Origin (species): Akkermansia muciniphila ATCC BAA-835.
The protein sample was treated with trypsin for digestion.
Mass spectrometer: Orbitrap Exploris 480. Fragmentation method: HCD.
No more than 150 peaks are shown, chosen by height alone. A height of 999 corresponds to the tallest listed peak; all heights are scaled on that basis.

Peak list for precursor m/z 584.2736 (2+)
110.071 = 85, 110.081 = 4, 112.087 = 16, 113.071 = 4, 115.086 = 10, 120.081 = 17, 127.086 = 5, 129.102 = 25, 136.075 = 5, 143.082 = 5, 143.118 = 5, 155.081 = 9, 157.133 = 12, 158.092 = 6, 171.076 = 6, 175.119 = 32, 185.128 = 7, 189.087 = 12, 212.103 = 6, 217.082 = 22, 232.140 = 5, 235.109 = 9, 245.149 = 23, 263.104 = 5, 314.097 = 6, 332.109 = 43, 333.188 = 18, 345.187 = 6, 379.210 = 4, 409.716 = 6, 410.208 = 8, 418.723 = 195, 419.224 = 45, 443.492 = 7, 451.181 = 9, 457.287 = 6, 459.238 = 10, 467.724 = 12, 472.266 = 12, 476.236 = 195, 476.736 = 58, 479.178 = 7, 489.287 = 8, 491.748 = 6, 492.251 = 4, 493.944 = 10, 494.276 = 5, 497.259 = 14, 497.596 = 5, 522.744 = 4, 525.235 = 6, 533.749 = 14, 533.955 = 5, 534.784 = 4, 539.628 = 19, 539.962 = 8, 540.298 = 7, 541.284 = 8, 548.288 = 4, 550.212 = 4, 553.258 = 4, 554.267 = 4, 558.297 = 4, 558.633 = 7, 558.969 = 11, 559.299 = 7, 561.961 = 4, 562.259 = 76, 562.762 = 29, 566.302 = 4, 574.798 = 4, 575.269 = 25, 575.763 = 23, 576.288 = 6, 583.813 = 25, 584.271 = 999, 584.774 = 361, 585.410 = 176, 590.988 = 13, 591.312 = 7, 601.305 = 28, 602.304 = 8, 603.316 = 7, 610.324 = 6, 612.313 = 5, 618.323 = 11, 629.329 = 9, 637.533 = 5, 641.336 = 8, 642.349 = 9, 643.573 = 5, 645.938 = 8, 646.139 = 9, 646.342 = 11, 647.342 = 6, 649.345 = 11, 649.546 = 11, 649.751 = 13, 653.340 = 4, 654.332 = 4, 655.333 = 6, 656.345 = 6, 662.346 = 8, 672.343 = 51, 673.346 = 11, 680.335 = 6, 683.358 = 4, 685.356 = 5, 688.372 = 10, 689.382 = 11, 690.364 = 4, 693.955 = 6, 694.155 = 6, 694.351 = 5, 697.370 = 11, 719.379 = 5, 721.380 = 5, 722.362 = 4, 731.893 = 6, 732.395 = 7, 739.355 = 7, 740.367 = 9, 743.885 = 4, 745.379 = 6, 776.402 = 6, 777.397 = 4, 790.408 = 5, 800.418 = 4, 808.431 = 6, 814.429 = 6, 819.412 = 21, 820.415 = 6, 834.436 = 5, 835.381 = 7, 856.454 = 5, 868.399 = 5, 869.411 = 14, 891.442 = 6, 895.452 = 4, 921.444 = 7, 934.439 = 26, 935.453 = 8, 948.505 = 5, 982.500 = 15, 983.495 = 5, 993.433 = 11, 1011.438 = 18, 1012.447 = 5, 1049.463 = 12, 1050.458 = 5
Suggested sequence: TDDFAERTGR - near certain, 99%
Chemical formula: C47H74N16O19
Mass error: +0.9 ppm
Share of listed intensity explained: 67%
Bond coverage: 9 of 9
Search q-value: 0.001
Protein match: methylmalonyl-CoA mutase (Amuc_1983, B2UNS8)
Protein positions: 573-582
Organism: Akkermansia muciniphila
Peptide ends: one end was not made by the enzyme
Peak assignments:
112.09 → immonium R-NH3
120.08 → immonium F
158.09 → y1-NH3
175.12 → y1
189.09 → a2
217.08 → b2
232.14 → y2
235.11 → int. DF-CO
263.10 → int. DF
314.10 → b3-H2O
332.11 → b3
333.19 → y3
345.19 → y6^2
409.72 → y7-H2O^2
410.21 → y7-NH3^2
418.72 → y7^2
419.22 → y7^2 M+1
451.18 → a4
467.72 → y8-NH3^2
472.27 → y4-NH3
476.24 → y8^2
476.74 → y8^2 M+1
479.18 → b4
489.29 → y4
525.24 → y9-NH3^2
533.75 → y9^2
550.21 → b5
575.27 → prec-H2O^2
575.76 → prec-NH3^2
584.27 → prec^2
584.77 → prec^2 M+1
601.31 → y5-NH3
602.30 → y5-NH3 M+1
672.34 → y6-NH3
673.35 → y6-NH3 M+1
819.41 → y7-NH3
820.42 → y7-NH3 M+1
934.44 → y8-NH3
993.43 → b9
1049.46 → y9-NH3
1050.46 → y9-NH3 M+1